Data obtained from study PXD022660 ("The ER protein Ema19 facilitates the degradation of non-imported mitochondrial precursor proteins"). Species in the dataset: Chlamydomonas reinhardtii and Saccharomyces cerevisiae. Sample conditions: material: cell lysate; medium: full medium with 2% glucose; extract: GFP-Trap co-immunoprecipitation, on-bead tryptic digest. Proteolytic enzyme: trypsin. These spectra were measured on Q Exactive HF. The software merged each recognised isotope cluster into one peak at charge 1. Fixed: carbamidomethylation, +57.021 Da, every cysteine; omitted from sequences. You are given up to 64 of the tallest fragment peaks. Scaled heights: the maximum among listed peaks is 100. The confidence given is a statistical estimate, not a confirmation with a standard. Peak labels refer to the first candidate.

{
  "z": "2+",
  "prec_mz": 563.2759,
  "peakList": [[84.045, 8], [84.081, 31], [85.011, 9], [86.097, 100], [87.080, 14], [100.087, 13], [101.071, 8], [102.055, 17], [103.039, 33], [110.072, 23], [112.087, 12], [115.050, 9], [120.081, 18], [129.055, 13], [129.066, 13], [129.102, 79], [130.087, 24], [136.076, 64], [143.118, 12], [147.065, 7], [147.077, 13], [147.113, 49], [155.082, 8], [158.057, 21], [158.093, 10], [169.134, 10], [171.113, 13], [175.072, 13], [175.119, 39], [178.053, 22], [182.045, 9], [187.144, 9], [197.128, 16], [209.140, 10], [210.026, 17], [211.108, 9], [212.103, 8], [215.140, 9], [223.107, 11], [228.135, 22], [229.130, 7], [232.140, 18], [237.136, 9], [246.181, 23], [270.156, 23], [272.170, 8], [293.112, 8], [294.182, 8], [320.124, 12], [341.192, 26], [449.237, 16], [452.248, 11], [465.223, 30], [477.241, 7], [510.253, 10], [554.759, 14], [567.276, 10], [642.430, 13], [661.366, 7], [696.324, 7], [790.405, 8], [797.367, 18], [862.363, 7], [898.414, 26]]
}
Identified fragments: 147.113 y1 +K; 294.182 y2 +F; 452.248 y4 +GT; 567.276 y5 +D; 696.324 y6 +E; 797.367 y7 +T; 898.414 y8 +T; 228.135 b2 +IN; 129.102 y1-H2O; 130.087 y1-NH3; 211.108 b2-NH3; 554.759 p-NH3²⁺; 84.045 E-H2O immonium; 84.081 K-NH3 immonium; 86.097 L/I immonium; 102.055 E immonium; 120.081 F immonium
Top candidate: INTTEDGTFK
Confidence: 0.99
Error: +2.0 ppm
Matched intensity: 39%
Backbone bonds with an ion: 7 of 9
From protein: Chitin synthase 1 (CHS1, P08004)
Location: 982-991
Protein's organism: Saccharomyces cerevisiae